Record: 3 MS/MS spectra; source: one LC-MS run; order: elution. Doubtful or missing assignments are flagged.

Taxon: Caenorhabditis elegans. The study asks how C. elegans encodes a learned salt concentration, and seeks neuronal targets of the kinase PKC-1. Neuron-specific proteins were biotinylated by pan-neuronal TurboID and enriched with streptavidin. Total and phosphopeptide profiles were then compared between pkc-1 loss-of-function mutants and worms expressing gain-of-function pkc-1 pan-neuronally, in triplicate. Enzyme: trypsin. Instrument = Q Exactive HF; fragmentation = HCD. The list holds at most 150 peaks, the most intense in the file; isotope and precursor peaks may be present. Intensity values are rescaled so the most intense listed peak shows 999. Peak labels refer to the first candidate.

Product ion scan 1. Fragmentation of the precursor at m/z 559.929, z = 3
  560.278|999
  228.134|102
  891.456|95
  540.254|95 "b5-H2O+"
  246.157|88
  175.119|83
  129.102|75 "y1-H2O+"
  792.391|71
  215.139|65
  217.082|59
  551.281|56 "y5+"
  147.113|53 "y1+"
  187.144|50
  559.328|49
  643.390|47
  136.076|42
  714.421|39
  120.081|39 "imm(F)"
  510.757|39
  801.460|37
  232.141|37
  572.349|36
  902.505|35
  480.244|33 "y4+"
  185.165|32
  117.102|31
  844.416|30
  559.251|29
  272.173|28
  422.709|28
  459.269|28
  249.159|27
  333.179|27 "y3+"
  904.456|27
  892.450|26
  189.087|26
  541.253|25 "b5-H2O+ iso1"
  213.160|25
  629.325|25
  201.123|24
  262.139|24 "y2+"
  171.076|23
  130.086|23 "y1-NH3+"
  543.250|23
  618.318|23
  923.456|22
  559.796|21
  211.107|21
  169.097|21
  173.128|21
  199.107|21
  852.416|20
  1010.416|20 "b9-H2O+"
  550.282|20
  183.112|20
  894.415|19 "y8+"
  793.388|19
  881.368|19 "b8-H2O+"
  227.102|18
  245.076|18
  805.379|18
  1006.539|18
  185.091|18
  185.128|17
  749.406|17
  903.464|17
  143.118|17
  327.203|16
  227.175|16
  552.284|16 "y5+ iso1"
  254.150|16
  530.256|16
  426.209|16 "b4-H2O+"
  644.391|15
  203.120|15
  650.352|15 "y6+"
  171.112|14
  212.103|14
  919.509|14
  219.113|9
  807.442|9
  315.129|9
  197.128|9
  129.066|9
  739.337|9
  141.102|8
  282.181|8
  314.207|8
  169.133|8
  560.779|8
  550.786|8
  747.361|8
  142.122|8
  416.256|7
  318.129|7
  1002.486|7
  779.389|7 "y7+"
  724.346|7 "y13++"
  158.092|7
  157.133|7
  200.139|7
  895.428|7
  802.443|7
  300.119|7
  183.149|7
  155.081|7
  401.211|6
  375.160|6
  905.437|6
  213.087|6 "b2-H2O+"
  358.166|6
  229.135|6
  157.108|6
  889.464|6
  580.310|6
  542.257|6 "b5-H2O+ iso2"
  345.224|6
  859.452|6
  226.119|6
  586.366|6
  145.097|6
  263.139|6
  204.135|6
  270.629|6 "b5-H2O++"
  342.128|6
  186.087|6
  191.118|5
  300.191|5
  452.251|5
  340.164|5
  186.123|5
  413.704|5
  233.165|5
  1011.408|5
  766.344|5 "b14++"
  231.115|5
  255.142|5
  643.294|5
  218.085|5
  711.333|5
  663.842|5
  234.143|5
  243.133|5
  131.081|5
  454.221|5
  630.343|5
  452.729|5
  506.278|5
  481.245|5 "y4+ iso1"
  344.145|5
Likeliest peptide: ETGRNPEDEVAFADK
Match probability: 99%
Modified residues: none | Protein match: ARID domain-containing protein (let-526, J7SA49)

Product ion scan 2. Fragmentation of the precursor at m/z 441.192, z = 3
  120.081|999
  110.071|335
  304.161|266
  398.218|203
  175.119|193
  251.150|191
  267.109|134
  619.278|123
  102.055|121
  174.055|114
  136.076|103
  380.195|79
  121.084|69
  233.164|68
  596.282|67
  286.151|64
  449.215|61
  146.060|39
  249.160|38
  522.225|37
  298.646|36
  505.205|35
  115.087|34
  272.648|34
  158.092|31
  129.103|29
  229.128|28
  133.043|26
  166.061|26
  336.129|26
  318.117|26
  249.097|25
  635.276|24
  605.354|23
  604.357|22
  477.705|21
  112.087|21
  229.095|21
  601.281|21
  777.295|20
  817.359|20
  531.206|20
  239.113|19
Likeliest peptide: not identified

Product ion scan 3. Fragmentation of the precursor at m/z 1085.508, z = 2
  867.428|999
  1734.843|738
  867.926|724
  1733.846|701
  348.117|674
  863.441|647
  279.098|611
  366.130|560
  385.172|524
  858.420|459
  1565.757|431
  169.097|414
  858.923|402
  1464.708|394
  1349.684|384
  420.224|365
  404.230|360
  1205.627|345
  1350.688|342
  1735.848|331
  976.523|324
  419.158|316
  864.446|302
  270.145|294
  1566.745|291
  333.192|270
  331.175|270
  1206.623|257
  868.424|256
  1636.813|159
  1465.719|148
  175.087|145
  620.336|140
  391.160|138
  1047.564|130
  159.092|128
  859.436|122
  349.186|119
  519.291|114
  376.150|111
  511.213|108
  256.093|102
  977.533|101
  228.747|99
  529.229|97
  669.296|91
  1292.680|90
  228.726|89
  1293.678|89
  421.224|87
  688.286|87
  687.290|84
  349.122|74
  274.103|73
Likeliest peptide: no confident match